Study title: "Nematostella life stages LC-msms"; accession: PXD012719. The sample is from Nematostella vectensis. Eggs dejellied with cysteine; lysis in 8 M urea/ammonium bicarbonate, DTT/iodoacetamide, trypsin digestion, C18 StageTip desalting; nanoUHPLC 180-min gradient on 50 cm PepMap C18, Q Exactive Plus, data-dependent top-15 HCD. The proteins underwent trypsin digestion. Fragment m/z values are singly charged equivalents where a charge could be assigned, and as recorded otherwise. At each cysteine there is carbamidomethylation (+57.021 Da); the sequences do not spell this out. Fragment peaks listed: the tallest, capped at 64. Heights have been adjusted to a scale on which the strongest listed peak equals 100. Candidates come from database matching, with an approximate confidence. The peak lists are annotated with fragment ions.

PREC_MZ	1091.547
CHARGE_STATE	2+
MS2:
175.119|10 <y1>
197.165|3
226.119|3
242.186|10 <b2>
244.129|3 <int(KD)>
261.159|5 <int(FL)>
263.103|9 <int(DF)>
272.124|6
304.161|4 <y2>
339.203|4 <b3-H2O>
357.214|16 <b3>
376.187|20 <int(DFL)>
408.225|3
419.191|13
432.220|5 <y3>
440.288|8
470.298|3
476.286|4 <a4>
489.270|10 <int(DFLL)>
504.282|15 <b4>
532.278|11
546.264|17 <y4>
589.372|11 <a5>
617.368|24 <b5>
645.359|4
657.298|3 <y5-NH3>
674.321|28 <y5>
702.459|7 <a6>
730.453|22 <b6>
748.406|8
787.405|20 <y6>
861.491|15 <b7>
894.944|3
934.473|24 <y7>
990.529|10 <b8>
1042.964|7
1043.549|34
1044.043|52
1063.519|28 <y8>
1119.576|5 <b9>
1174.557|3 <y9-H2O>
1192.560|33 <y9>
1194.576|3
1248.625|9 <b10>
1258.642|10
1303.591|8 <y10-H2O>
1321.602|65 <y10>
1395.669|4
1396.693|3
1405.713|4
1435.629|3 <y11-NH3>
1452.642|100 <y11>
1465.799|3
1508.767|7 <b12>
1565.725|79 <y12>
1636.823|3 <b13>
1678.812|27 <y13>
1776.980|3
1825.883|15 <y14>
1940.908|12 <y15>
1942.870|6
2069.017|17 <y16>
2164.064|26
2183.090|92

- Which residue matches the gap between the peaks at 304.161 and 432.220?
  The spacing comes out at 128.059. That corresponds to glutamine (Q), residue mass 128.059.

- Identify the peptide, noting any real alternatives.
  IKDFLLMEEEFIQNQER (confident, 99%)

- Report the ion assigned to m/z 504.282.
  Ion b4 is the peak at m/z 504.282: the first 4 residues (IKDF), charge 1+.

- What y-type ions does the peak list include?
  y1, y2, y3, y4, y5, y6, y7, y8, y9, y10, y11, y12, y13, y14, y15 and y16.